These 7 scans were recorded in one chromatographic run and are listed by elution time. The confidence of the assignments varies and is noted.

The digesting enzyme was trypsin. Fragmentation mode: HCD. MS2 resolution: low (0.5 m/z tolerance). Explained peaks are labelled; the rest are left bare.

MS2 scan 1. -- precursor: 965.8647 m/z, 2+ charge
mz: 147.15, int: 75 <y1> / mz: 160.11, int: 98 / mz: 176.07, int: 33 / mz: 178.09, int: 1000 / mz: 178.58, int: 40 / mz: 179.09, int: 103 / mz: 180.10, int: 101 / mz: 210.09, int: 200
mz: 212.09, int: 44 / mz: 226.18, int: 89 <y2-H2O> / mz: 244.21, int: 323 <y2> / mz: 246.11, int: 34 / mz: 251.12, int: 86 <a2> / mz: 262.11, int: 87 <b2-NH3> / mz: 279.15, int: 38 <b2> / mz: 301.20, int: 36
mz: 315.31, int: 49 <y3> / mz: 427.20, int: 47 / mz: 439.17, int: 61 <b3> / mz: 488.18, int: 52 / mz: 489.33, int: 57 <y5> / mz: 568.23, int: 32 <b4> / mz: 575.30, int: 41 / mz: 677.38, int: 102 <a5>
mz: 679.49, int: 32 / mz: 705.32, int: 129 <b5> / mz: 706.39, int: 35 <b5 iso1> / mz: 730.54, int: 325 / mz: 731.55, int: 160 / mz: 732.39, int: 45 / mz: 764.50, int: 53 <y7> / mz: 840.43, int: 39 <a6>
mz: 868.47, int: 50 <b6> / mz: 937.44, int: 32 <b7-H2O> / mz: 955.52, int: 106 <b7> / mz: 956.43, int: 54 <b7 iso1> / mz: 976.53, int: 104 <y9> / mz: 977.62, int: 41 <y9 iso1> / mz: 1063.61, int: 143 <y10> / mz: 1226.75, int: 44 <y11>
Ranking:
- DYC[Carbamidomethyl]EHYSPDC[Carbamidomethyl]DSSAPK (99%)
Molecular formula: C79H111N21O32S2
Bond coverage: 11 of 15

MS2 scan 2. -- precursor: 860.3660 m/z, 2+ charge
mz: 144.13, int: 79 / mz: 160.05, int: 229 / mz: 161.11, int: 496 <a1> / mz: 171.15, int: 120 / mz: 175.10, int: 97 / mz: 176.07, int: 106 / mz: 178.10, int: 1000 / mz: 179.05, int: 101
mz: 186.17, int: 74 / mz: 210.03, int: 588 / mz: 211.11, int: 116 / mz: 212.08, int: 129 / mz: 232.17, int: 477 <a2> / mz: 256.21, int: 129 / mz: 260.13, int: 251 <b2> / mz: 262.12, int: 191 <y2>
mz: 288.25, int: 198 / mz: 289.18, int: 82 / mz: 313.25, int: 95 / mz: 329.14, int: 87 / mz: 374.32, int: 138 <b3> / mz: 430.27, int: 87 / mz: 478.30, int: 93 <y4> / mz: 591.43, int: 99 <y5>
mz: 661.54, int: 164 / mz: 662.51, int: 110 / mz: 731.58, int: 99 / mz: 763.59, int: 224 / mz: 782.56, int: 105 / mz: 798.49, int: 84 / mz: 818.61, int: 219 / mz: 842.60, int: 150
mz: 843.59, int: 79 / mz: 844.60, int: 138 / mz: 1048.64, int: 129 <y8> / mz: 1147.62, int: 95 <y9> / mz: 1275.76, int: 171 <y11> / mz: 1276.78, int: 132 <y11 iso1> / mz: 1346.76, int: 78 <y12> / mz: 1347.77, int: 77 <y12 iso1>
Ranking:
- M[Carbamidomethyl]ANAGAVC[Carbamidomethyl]C[Carbamidomethyl]HLSEDK (40%)
- [Carbamidomethyl]-MANAGAVC[Carbamidomethyl]C[Carbamidomethyl]HLSEDK (30%)

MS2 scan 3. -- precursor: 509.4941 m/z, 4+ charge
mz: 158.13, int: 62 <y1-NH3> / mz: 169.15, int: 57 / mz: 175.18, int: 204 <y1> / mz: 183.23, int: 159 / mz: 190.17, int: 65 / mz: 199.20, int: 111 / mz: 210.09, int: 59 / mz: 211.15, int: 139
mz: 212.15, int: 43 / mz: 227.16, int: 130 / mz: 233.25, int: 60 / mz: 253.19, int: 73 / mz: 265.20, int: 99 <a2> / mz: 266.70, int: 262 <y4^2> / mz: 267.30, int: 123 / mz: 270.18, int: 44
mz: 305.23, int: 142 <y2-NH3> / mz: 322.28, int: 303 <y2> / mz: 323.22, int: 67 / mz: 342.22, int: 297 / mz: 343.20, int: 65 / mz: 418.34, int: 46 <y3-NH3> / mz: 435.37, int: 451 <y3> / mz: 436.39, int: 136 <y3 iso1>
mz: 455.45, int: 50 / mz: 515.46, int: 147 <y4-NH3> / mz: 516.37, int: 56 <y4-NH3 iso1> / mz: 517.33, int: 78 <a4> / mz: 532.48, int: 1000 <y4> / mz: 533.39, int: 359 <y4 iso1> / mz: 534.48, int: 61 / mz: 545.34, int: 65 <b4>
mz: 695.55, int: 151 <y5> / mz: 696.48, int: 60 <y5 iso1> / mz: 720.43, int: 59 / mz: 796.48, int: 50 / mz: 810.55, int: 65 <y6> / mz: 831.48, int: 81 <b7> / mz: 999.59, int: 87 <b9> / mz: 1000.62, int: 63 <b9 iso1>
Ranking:
- YEDHTGKPAPEDYPLFR (99%)
Molecular formula: C93H131N23O29
Bond coverage: 9 of 16

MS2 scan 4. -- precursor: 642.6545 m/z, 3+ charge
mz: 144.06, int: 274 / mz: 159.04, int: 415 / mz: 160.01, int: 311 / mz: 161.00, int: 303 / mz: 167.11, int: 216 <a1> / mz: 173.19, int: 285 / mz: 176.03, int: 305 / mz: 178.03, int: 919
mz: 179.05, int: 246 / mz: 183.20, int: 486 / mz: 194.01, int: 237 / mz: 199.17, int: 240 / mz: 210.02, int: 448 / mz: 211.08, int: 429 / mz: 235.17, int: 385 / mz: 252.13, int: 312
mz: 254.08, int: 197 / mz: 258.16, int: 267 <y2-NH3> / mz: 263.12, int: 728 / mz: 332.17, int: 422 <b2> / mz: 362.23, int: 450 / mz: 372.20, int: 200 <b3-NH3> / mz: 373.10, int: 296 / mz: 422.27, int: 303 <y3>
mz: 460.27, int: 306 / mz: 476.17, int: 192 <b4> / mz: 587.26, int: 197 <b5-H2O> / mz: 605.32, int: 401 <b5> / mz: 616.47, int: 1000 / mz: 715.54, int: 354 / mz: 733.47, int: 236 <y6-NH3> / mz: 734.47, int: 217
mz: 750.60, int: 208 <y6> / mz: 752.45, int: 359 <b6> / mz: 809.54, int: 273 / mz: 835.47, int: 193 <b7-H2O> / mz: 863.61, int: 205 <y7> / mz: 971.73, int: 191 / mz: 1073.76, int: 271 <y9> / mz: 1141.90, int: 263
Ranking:
- [Carbamidomethyl]-HHGSEFTPLLQAEFQK (55%)
- H[Carbamidomethyl]HGSEFTPLLQAEFQK (10%)
- HH[Carbamidomethyl]GSEFTPLLQAEFQK (10%)

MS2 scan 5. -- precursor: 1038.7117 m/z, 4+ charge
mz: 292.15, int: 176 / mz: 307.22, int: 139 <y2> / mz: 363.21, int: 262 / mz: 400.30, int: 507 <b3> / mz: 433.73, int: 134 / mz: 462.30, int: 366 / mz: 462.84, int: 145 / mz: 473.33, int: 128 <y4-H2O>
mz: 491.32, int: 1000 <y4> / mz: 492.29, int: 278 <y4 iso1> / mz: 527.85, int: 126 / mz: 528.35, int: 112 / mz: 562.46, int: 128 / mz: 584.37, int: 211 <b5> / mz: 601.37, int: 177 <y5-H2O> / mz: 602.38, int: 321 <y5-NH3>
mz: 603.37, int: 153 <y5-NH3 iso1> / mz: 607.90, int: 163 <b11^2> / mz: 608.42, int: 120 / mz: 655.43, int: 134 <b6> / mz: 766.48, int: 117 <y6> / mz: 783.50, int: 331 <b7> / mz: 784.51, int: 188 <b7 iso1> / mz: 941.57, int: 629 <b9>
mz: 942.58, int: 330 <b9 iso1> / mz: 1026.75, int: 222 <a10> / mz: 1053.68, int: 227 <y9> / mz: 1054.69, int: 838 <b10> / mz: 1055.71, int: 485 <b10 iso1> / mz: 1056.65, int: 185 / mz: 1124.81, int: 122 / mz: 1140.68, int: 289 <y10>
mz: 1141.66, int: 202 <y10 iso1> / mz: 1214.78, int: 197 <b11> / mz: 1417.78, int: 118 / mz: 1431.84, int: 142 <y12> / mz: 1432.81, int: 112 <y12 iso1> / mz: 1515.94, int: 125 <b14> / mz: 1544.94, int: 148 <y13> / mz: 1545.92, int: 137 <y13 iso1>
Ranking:
- [Carbamidomethyl]-RADPSAQTGIC[Carbamidomethyl]MAVEGDNC[Carbamidomethyl]VFDGVIYQSGETFQPSC[Carbamidomethyl]K (40%)

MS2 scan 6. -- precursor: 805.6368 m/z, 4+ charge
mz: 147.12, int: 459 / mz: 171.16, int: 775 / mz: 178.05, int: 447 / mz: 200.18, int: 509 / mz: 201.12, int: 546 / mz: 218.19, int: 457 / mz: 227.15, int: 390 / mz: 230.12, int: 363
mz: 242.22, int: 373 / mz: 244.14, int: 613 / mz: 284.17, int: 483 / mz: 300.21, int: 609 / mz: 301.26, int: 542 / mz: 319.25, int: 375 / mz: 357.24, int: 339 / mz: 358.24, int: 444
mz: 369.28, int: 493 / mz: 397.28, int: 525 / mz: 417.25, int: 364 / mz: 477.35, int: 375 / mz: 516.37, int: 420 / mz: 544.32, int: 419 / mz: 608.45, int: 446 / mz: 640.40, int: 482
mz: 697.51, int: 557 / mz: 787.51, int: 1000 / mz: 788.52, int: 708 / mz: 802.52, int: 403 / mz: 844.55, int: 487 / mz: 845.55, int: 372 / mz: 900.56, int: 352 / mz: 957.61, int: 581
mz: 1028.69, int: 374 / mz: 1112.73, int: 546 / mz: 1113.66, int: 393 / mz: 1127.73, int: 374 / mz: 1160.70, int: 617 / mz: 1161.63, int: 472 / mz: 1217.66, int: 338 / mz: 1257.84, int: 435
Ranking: none found

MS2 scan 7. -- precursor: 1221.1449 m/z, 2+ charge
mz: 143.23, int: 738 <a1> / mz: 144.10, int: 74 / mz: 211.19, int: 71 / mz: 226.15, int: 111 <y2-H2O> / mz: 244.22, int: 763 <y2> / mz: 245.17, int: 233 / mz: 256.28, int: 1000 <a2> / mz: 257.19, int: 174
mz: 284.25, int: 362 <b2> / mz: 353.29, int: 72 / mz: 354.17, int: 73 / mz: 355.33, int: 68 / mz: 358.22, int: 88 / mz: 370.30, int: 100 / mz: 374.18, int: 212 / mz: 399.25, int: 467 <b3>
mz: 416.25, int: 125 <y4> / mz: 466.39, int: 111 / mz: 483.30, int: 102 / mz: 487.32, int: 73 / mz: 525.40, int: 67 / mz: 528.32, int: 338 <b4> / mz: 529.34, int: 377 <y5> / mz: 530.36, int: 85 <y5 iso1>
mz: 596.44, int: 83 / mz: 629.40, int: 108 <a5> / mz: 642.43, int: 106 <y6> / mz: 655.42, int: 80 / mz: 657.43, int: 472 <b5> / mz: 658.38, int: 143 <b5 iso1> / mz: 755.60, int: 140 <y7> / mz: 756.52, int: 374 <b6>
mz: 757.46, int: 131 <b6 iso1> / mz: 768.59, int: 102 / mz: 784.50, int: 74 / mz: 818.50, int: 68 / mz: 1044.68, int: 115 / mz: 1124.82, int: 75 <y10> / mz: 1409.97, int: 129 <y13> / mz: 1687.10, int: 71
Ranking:
- [Carbamidomethyl]-ILDEEVFEGDIQQLLIIGDPK (75%)